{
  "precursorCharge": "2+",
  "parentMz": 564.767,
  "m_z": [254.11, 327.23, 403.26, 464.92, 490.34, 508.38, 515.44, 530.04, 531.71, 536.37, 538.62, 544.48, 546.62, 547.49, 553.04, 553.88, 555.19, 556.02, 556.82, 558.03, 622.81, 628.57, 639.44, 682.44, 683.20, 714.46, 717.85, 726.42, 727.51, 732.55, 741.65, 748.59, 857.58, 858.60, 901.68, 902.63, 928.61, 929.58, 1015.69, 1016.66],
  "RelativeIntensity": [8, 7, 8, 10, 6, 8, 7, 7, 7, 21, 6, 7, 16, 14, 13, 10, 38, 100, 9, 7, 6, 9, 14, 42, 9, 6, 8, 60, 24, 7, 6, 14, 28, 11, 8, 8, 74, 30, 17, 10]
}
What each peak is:
mz,ion
403.26,b4
464.92,y8++
490.34,b5
508.38,y9++
556.02,precursor-H2O++
639.44,y5
726.42,y6
727.51,y6 isotope
748.59,b7
857.58,y7
858.60,y7 isotope
928.61,y8
929.58,y8 isotope
1015.69,y9
1016.66,y9 isotope
Best hit: LSAMSEEFSK
Est. probability: 0.99
Calculated mass: 1127.5169 Da; Share of listed intensity explained: 59%; Cleavages seen: 6 of 9; Neutral mass: 1127.519 Da; Order taken from the database: F8-K10

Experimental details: organism=Selaginella moellendorffii. Digested with trypsin. Mass spectrometer used: Orbitrap Fusion Lumos. Low-resolution MS/MS; allow 0.5 m/z on fragment masses.